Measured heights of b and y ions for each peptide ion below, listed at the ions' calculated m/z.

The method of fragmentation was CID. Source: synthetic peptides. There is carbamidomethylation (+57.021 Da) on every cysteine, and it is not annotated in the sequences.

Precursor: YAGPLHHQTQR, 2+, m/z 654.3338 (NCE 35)
537.2836 100 y9++,
669.3427 47 y5+,
806.4016 29 y6+,
639.3250 24 b6+,
532.2838 24 y4+,
508.7729 21 y8++,
403.7044 17 y6++,
404.2252 17 y3+,
1016.5385 9 y8+,
572.8021 9 y10++,
776.3839 8 b7+,
1133.5487 8 b10+,
904.4424 7 b8+,
1073.5599 6 y9+,
502.2660 4 b5+,
919.4857 3 y7+,
1005.4901 3 b9+,
335.1750 3 y5++,
303.1775 3 y2+,
235.1077 2 b2+,
452.7249 2 b8++,
389.1819 2 b4+,
320.1661 1 b6++,
503.2487 1 b9++,
567.2780 1 b10++,
1144.5970 1 y10+,
292.1292 1 b3+,
460.2465 1 y7++

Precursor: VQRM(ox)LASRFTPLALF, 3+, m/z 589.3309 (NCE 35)
800.9532 100 b14++,
744.4112 71 b13++,
802.4240 38 b7+,
708.8926 5 b12++,
603.8242 4 b10++,
279.1703 3 y2+,
560.3442 1 y5+,
166.0863 1 y1+,
553.3004 1 b9++,
350.2074 1 y3+,
661.3920 1 y6+,
526.3004 1 y9++,
531.2708 1 b4+,
769.9292 1 y13++,
358.1996 1 b6++,
479.7662 1 b8++,
808.4603 1 y7+,
1051.5935 1 y9+,
833.9585 1 y14++,
228.1343 1 b2+,
644.3549 1 b5+,
652.3506 1 b11++,
401.7156 1 b7++,
618.3610 1 y11++,
715.3920 1 b6+,
384.2354 1 b3+,
1122.6306 1 y10+

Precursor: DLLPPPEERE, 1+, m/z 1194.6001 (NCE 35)
1079.5731 100 y9+,
853.4050 25 y7+,
433.2041 6 y3+,
1047.5470 5 b9+,
966.4891 5 y8+,
756.3522 2 y6+,
659.2995 1 y5+,
891.4458 1 b8+,
762.4033 1 b7+,
439.2551 1 b4+,
536.3079 1 b5+,
562.2467 1 y4+,
633.3607 1 b6+,
342.2024 1 b3+

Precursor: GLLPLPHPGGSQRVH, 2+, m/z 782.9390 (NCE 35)
641.3442 100 y12++,
837.4326 61 y8+,
1071.5443 44 y10+,
536.2758 38 y10++,
697.8862 27 y13++,
728.4454 26 b7+,
705.4042 21 b14++,
1281.6810 14 y12+,
754.4282 13 y14++,
683.3583 10 y6+,
740.3798 9 y7+,
1409.8011 8 b14+,
494.3337 7 b5+,
592.8178 6 y11++,
381.2496 6 b4+,
655.8701 5 b13++,
539.3049 4 y4+,
974.4915 4 y9+,
487.7494 4 y9++,
591.3865 4 b6+,
626.3369 4 y5+,
419.2199 4 y8++,
411.2463 4 y3+,
825.4981 2 b8+,
939.5411 2 b10+,
1026.5731 2 b11+,
284.1969 2 b3+,
1184.6283 2 y11+,
1154.6317 2 b12+,
882.5196 1 b9+,
255.1452 1 y2+,
1310.7328 1 b13+,
470.2742 1 b10++,
413.2527 1 b8++,
1394.7651 1 y13+

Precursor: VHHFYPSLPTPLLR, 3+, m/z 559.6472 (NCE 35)
491.2507 100 b8++,
696.4403 78 y6+,
348.7238 65 y6++,
981.4941 36 b8+,
498.3398 25 y4+,
497.3082 23 y9++,
684.3253 15 b5+,
590.3009 11 b10++,
405.2658 6 y7++,
599.3875 5 y5+,
539.7771 5 b9++,
434.7086 5 b7++,
868.4100 4 b7+,
249.6736 3 y4++,
391.1927 2 b6++,
237.1346 2 b2+,
720.9036 2 y12++,
521.2619 2 b4+,
809.5244 1 y7+,
751.9114 1 b13++,
896.5564 1 y8+,
342.6663 1 b5++,
578.8398 1 y10++,
652.3741 1 y11++,
401.2871 1 y3+,
300.1974 1 y5++,
993.6091 1 y9+,
374.1935 1 b3+,
1179.5946 1 b10+,
288.2030 1 y2+,
175.1190 1 y1+,
789.4330 1 y13++,
201.1472 1 y3++

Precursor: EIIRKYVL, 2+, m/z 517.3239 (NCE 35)
451.7766 100 b7++,
452.8026 47 y7++,
803.4774 43 b6+,
640.4141 41 b5+,
791.5138 38 y6+,
231.1703 25 y2+,
402.2423 21 b6++,
396.2605 20 y6++,
678.4297 19 y5+,
243.1339 12 b2+,
902.5458 11 b7+,
394.2336 4 y3+,
339.7185 4 y5++,
512.3191 3 b4+,
522.3286 3 y4+,
356.2180 1 b3+,
904.5978 1 y7+,
320.7107 1 b5++,
256.6632 1 b4++

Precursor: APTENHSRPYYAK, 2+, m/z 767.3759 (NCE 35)
694.3231 100 b12++,
658.8046 55 b11++,
893.4224 46 b8+,
731.8573 37 y12++,
641.3293 31 y5+,
683.3309 30 y11++,
650.2892 25 b6+,
884.4625 22 y7+,
1135.5643 16 y9+,
1021.5214 14 y8+,
568.2858 13 y9++,
737.3213 11 b7+,
797.4304 11 y6+,
513.2303 9 b5+,
577.2729 8 b10++,
632.8071 8 y10++,
1153.5385 8 b10+,
381.2133 8 y3+,
1316.6018 7 b11+,
1264.6069 6 y10+,
1387.6389 5 b12+,
1365.6545 5 y11+,
399.1874 4 b4+,
399.2189 4 y6++,
544.2766 2 y4+,
990.4752 2 b9+,
511.2643 1 y8++,
270.1448 1 b3+,
218.1499 1 y2+,
1462.7074 1 y12+

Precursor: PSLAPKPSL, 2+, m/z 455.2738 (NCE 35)
541.3344 100 y5+,
612.3715 48 y6+,
725.4556 48 y7+,
369.2133 47 b4+,
298.1761 23 b3+,
185.0921 23 b2+,
316.1867 22 y3+,
812.4876 20 y8+,
389.7265 12 b8++,
594.3610 8 b6+,
444.2816 5 y4+,
778.4457 4 b8+,
346.2105 2 b7++,
219.1339 1 y2+,
271.1708 1 y5++,
691.4138 1 b7+,
466.2660 1 b5+,
406.7475 1 y8++,
306.6894 1 y6++,
132.1019 1 y1+,
363.2314 1 y7++

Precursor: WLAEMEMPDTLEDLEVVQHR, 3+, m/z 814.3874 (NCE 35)
1071.4957 100 y18++,
971.4559 35 y16++,
775.8941 29 y13++,
905.9356 26 y15++,
1035.9772 26 y17++,
841.4143 23 y14++,
1128.0377 7 y19++,
300.1707 6 b2+,
760.3334 5 b6+,
631.2908 5 b5+,
891.3739 4 b7+,
500.2504 4 b4+,
371.2078 4 b3+,
539.3049 3 y4+,
767.4158 3 y6+,
669.8542 3 y11++,
440.2365 3 y3+,
498.2671 2 y8++,
995.5269 2 y8+,
727.3677 2 y12++,
638.3733 1 y5+,
880.4999 1 y7+,
1124.5695 1 y9+,
1550.7809 1 y13+,
312.1779 1 y2+,
619.3304 1 y10++,
1338.7012 1 y11+,
270.1561 1 y4++,
988.4267 1 b8+,
384.2116 1 y6++,
1237.6536 1 y10+,
1204.5013 1 b10+,
319.6903 1 y5++,
1317.5853 1 b11+,
1561.6549 1 b13+,
1134.0216 1 b19++,
1681.8214 1 y14+,
1803.7816 1 b15+

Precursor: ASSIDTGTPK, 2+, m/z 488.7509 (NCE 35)
244.1656 100 y2+,
733.3363 79 b8+,
618.3093 73 y6+,
818.4254 67 y8+,
409.7163 29 y8++,
402.2347 22 y4+,
731.3934 21 y7+,
503.2824 18 y5+,
345.2133 16 y3+,
474.2195 14 b5+,
453.2324 12 y9++,
159.0764 11 b2+,
359.1925 9 b4+,
632.2886 8 b7+,
575.2672 6 b6+,
830.3890 3 b9+,
246.1084 3 b3+,
147.1128 3 y1+,
366.2003 2 y7++,
905.4575 2 y9+,
252.1448 1 y5++

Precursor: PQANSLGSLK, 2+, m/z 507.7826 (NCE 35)
789.4465 100 y8+,
226.1186 33 b2+,
718.4094 19 y7+,
917.5051 14 y9+,
297.1557 10 b3+,
404.2504 9 y4+,
604.3665 7 y6+,
459.2562 5 y9++,
517.3344 4 y5+,
411.1987 4 b4+,
347.2289 3 y3+,
260.1969 2 y2+,
868.4523 2 b9+,
611.3148 1 b6+,
147.1128 1 y1+,
755.3682 1 b8+,
668.3362 1 b7+,
395.2269 1 y8++,
259.1708 1 y5++